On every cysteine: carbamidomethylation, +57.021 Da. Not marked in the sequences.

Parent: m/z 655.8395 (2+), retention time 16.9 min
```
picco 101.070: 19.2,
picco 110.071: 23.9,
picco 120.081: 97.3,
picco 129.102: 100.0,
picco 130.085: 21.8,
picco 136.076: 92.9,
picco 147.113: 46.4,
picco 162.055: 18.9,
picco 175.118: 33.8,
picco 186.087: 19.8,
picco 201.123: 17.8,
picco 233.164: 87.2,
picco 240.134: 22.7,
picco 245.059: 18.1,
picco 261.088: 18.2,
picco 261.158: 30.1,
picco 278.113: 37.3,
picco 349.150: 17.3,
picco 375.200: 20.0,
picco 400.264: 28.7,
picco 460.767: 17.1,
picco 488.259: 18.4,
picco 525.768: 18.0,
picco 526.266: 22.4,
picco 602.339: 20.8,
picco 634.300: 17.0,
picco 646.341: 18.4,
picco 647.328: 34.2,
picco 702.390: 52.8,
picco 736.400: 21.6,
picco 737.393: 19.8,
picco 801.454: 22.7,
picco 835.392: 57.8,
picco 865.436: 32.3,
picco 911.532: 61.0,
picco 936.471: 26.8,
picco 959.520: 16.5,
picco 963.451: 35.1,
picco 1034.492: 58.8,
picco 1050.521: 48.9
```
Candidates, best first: {"FLNAEN[Deamidated]AQKFK": "tentative", "FLNAENAQ[Deamidated]KFK": "tentative"}
The doubt is over which residue is modified.
Organism: Homo sapiens | Observed mass: 1309.664 Da
Peak labels, assuming the first:
- y1, 147.113
- y6, 736.400
- y7, 865.436
- y8, 936.471
- y9, 1050.521
- y9^2+, 525.768
- b2, 261.158
- b3, 375.200
- y1-H2O, 129.102
- y1-NH3, 130.085
- a2, 233.164
- precursor-NH3^2+, 647.328
- imm(Q), 101.070
- imm(F), 120.081
- y9^2+ M+1, 526.266

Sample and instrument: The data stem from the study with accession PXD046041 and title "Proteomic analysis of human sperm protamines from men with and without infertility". Organism: Homo sapiens. Sample conditions: material: sperm; extract: acid-extracted protamines, gel bands of protamine 1 and 2. Proteolysis was carried out with trypsin. The experiment used Orbitrap Fusion Lumos as its mass spectrometer.